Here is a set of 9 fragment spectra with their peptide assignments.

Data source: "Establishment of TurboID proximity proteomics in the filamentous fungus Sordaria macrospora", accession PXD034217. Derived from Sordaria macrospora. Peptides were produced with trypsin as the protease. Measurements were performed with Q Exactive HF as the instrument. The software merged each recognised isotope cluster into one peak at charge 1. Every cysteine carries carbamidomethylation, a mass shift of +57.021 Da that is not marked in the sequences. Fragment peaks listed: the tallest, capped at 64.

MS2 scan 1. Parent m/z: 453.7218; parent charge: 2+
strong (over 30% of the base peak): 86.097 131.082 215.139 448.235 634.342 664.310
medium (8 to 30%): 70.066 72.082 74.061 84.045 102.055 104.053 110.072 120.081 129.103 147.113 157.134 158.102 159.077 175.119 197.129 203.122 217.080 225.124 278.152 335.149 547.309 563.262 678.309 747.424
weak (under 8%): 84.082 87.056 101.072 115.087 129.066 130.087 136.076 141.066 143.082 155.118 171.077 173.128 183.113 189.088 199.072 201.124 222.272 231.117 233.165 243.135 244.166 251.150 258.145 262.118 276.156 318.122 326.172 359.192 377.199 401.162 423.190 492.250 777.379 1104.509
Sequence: ELTDLCR (99%)
Elemental formula: C36H63N11O14S; From protein: Importin N-terminal domain-containing protein (SMACR_03526, A0A8S9A677); Protein positions: 279-285; Order taken from the database: E1-L2
Peak identities: 74.061 [Imm-T]; 84.045 [Imm-E-H2O]; 86.097 [Imm-L/I]; 102.055 [a1]; 175.119 [y1]; 215.139 [a2]; 225.124 [b2-H2O]; 243.135 [b2]; 318.122 [y2-NH3]; 326.172 [b3-H2O]; 335.149 [y2]; 448.235 [y3]; 563.262 [y4]; 664.310 [y5]

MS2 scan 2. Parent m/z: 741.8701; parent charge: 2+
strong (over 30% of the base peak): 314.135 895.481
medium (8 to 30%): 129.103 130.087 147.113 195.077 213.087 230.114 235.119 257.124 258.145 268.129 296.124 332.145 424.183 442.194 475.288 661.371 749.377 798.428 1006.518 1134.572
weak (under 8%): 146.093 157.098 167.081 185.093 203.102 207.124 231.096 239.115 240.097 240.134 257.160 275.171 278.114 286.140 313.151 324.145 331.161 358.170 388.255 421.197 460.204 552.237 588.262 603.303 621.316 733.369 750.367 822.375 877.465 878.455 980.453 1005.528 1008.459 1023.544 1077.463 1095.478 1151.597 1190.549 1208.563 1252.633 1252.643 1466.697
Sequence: [Acetyl]-STTQQPHWSLQK (99%)
Elemental formula: C65H99N19O21; From protein: Orotidine 5'-phosphate decarboxylase (SMACR_07225, A0A8S8ZL45); Protein positions: 2-13; Order taken from the database: S1-T2
Peak identities: 129.103 [y1-H2O]; 130.087 [y1-NH3]; 147.113 [y1]; 203.102 [a2]; 207.124 [int. PH-CO]; 213.087 [b2-H2O]; 230.114 [int. TQ]; 231.096 [b2]; 235.119 [int. PH]; 257.124 [int. QQ]; 257.160 [y2-H2O]; 258.145 [y2-NH3]; 275.171 [y2]; 313.151 [int. TTQ-H2O]; 314.135 [b3-H2O]; 324.145 [int. HW]; 331.161 [int. TTQ]; 332.145 [b3]; 358.170 [int. TQQ]; 388.255 [y3]; 421.197 [int. PHW]; 442.194 [b4-H2O]; 460.204 [b4]; 475.288 [y4]; 588.262 [b5]; 621.316 [int. PHWSL]; 661.371 [y5]; 749.377 [int. PHWSLQ]; 798.428 [y6]; 822.375 [b7]; 877.465 [y7-H2O]; 878.455 [y7-NH3]; 895.481 [y7]; 980.453 [a8]; 1005.528 [y8-H2O]; 1006.518 [y8-NH3]; 1008.459 [b8]; 1023.544 [y8]; 1077.463 [b9-H2O]; 1095.478 [b9]; 1134.572 [y9-NH3]; 1151.597 [y9]; 1190.549 [b10-H2O]; 1208.563 [b10]; 1252.643 [y10]

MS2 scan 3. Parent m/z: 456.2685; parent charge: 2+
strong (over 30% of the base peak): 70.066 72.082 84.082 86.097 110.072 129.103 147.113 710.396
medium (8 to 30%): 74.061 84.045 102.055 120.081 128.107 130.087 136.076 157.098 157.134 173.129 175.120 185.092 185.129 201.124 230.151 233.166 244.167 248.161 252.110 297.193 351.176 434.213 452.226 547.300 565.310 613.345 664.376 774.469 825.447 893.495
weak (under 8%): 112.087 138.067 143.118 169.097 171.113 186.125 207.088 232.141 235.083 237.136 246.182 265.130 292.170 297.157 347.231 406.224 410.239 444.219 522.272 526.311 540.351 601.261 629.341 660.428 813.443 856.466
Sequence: HNVTIVTK (99%)
Elemental formula: C40H70N12O12; From protein: Coatomer subunit alpha (SMACR_03535, A0A8S8ZZB5); Protein positions: 521-528; Order taken from the database: none
Peak identities: 72.082 [Imm-V]; 74.061 [Imm-T]; 84.082 [Imm-K-NH3]; 86.097 [Imm-L/I]; 110.072 [Imm-H]; 129.103 [y1-H2O]; 130.087 [y1-NH3]; 147.113 [y1]; 230.151 [y2-H2O]; 235.083 [b2-NH3]; 248.161 [y2]; 252.110 [b2]; 347.231 [y3]; 351.176 [b3]; 434.213 [b4-H2O]; 452.226 [b4]; 547.300 [b5-H2O]; 565.310 [b5]; 660.428 [y6]; 664.376 [b6]; 774.469 [y7]

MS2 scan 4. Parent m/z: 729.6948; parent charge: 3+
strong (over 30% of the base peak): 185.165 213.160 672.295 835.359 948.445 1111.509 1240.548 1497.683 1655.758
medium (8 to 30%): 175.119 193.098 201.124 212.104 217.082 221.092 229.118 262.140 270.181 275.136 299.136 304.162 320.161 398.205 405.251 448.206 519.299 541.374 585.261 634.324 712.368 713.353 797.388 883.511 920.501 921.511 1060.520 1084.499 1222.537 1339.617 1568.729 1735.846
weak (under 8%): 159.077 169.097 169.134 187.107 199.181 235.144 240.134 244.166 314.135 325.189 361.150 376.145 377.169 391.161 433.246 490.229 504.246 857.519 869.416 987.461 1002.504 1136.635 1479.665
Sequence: LVGYVSAGTVEYLYSHADDK (99%)
Elemental formula: C99H147N23O33; From protein: Biotin carboxylase (SMACR_09567, A0A8S8ZG96); Protein positions: 347-366; Order taken from the database: L1-V2, G8-T9, D19-K20
Peak identities: 159.077 [int. SA]; 169.097 [int. VS-H2O]; 185.165 [a2]; 187.107 [int. VS]; 193.098 [int. GY-CO]; 201.124 [int. TV]; 213.160 [b2]; 221.092 [int. GY]; 229.118 [int. VE]; 262.140 [y2]; 270.181 [b3]; 320.161 [int. VGY]; 377.169 [y3]; 405.251 [a4]; 433.246 [b4]; 448.206 [y4]; 585.261 [y5]; 672.295 [y6]; 835.359 [y7]; 948.445 [y8]; 1111.509 [y9]; 1222.537 [y10-H2O]; 1240.548 [y10]; 1339.617 [y11]; 1479.665 [y13-H2O]; 1497.683 [y13]; 1568.729 [y14]; 1655.758 [y15]

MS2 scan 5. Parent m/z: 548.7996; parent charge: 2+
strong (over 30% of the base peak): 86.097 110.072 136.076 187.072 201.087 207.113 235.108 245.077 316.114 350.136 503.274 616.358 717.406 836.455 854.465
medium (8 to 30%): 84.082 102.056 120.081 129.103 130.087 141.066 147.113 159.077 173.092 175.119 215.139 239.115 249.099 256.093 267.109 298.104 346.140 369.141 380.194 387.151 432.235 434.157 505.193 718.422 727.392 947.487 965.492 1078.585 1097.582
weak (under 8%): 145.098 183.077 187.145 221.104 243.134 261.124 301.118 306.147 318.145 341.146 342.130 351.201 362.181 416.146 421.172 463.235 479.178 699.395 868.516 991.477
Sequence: IEHTIAWAR (99%)
Elemental formula: C50H77N15O13; From protein: Ubiquitin-activating enzyme E1 1 (SMACR_01774, A0A8S9A3E3); Protein positions: 618-626; Order taken from the database: I1-E2, W7-A8
Peak identities: 86.097 [Imm-L/I]; 102.056 [Imm-E]; 110.072 [Imm-H]; 175.119 [y1]; 215.139 [a2]; 243.134 [b2]; 362.181 [b3-H2O]; 380.194 [b3]; 432.235 [y3]; 463.235 [b4-H2O]; 503.274 [y4]; 616.358 [y5]; 699.395 [y6-H2O]; 717.406 [y6]; 836.455 [y7-H2O]; 854.465 [y7]; 965.492 [y8-H2O]

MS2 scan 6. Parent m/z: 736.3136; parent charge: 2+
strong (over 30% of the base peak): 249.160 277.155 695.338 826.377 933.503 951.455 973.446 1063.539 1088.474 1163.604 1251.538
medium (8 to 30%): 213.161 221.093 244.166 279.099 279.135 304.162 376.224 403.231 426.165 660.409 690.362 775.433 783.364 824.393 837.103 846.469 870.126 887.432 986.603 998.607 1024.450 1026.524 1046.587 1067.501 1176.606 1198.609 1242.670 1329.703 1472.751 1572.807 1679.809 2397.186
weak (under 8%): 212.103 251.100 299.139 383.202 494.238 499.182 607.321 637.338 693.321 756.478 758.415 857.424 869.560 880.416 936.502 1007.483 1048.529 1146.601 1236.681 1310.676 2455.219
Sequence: GYYDFMYEVER (99%)
Elemental formula: C68H90N14O21S; From protein: Eukaryotic translation initiation factor 3 subunit I (TIF34, A0A8S9A240); Protein positions: 320-330; Order taken from the database: G1-Y2, Y7-E8, E10-R11
Peak identities: 221.093 [b2]; 304.162 [y2]; 403.231 [y3]; 426.165 [int. YDF]; 499.182 [b4]; 695.338 [y5]; 826.377 [y6]; 973.446 [y7]; 1088.474 [y8]; 1251.538 [y9]

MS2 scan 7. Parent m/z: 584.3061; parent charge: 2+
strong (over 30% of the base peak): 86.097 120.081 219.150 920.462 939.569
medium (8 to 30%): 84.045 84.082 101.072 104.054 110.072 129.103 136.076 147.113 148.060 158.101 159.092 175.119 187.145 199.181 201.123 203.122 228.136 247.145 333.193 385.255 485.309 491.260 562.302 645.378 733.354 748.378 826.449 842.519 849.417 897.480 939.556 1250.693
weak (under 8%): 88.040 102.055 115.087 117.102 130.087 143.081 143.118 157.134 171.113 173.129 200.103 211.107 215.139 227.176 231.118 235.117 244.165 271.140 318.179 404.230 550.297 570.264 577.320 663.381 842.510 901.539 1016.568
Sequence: AAQAYIDIFR (90%)
Elemental formula: C54H82N14O15; From protein: Uncharacterized protein (SMACR_07795, A0A8S8ZK97); Protein positions: 461-470; Order taken from the database: I8-F9
Peak identities: 84.045 [Imm-Q-NH3]; 86.097 [Imm-L/I]; 88.040 [Imm-D]; 101.072 [Imm-Q]; 115.087 [a2]; 120.081 [Imm-F]; 136.076 [Imm-Y]; 143.081 [b2]; 175.119 [y1]; 271.140 [b3]; 550.297 [y4]; 663.381 [y5]; 733.354 [b7]; 826.449 [y6]; 897.480 [y7]
Probably co-isolated: FVATWASAWK/2 at m/z 583.80, with 147.113 [y1]; 247.145 [b2]; 318.179 [b3]; 333.193 [y2]; 404.230 [y3]; 491.260 [y4]; 562.302 [y5]; 748.378 [y6]; 920.462 [y8]

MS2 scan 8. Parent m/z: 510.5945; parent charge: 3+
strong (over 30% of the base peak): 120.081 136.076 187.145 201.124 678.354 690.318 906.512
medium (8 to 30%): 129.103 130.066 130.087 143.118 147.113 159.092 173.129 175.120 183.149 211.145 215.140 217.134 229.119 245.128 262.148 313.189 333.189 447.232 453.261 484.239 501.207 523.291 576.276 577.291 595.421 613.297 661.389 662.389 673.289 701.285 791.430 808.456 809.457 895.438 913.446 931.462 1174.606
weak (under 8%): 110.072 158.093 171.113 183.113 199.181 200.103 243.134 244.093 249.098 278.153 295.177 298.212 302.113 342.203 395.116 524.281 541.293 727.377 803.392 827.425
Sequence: QAIIDWINENASR (99%)
Elemental formula: C66H104N20O22; From protein: Glycosyl transferase family 1 domain-containing protein (SMACR_05699, A0A8S8ZNX9); Protein positions: 475-487; Order taken from the database: Q1-A2, I4-D5
Peak identities: 158.093 [y1-NH3]; 159.092 [Imm-W]; 175.120 [y1]; 200.103 [b2]; 245.128 [y2-NH3]; 262.148 [y2]; 295.177 [b3-H2O]; 298.212 [int. AII]; 313.189 [b3]; 333.189 [y3]; 342.203 [int. IID]; 447.232 [y4]; 523.291 [b5-H2O]; 541.293 [b5]; 576.276 [y5]; 673.289 [y6-NH3]; 690.318 [y6]; 727.377 [b6]; 803.392 [y7]

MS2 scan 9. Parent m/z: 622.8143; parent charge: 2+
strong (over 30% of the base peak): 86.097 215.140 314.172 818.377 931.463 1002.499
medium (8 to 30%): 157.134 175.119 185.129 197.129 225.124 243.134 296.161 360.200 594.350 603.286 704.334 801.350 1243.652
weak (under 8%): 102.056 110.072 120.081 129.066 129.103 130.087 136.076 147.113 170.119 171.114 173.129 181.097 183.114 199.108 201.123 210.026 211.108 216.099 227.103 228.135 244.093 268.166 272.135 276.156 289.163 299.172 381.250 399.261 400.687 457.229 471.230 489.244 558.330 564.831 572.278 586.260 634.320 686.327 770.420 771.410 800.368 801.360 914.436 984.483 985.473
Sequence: EIAINTNEANR (99%)
Elemental formula: C50H85N17O20; From protein: T-complex protein 1 subunit eta (SMACR_06061, A0A8S8ZLD2); Protein positions: 142-152; Order taken from the database: E1-I2
Peak identities: 86.097 [Imm-L/I]; 102.056 [a1]; 157.134 [int. IA-CO]; 175.119 [y1]; 185.129 [int. IA]; 215.140 [a2]; 216.099 [int. NT]; 225.124 [b2-H2O]; 228.135 [int. IN]; 243.134 [b2]; 244.093 [int. NE]; 272.135 [y2-NH3]; 289.163 [y2]; 296.161 [b3-H2O]; 299.172 [int. AIN]; 314.172 [b3]; 360.200 [y3]; 400.687 [y7-H2O++]; 457.229 [y8-H2O++]; 471.230 [y4-H2O]; 489.244 [y4]; 586.260 [y5-NH3]; 603.286 [y5]; 686.327 [y6-H2O]; 704.334 [y6]; 800.368 [y7-H2O]; 801.350 [y7-NH3]; 818.377 [y7]; 914.436 [y8-NH3]; 931.463 [y8]; 984.483 [y9-H2O]; 985.473 [y9-NH3]; 1002.499 [y9]